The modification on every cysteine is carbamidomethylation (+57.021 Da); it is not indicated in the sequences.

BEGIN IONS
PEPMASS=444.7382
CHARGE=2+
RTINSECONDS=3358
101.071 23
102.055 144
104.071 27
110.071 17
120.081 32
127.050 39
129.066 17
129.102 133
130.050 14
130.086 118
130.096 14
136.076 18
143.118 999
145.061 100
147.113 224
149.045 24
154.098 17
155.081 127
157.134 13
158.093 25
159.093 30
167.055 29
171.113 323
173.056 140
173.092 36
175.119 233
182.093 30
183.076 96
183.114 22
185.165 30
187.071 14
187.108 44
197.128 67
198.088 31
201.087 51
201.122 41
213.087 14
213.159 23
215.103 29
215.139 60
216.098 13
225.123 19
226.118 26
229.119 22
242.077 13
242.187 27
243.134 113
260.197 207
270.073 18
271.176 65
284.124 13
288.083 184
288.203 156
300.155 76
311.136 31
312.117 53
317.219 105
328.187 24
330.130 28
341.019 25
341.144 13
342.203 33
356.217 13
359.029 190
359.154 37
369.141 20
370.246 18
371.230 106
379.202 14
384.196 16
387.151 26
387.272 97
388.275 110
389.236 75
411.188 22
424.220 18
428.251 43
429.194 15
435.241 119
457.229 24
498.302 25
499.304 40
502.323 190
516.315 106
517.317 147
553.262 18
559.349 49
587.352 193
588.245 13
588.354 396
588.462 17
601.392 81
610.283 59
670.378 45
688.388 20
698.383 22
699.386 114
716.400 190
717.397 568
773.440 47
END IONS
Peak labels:
102.06  a1
129.10  y1-18
130.09  y1-17
147.11  y1
173.09  a2
183.08  b2-18
201.09  b2
312.12  b3-18
330.13  b3
359.15  a4
369.14  b4-18
371.23  y3-18
387.15  b4
389.24  y3
502.32  y4
559.35  y5
670.38  y6-18
688.39  y6
Best candidate: EAEGLLEK
Match confidence: low, 50%
Runners-up: EAEGLELK - low, 50%
These differ by one swap of neighbours.
Precursor neutral mass: 887.462 Da

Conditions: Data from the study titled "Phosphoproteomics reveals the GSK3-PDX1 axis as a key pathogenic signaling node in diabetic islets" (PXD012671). The study covers Homo sapiens and Mus musculus. The study maps proteome and phosphoproteome remodeling in pancreatic islets of obese diabetic mice versus controls and in human islets chronically exposed to high glucose, to identify signaling nodes such as GSK3-PDX1 that control insulin secretion. Only one human islet run is present here. The sample: material: pancreatic islets. Digest: trypsin. Acquisition: HCD on Q Exactive.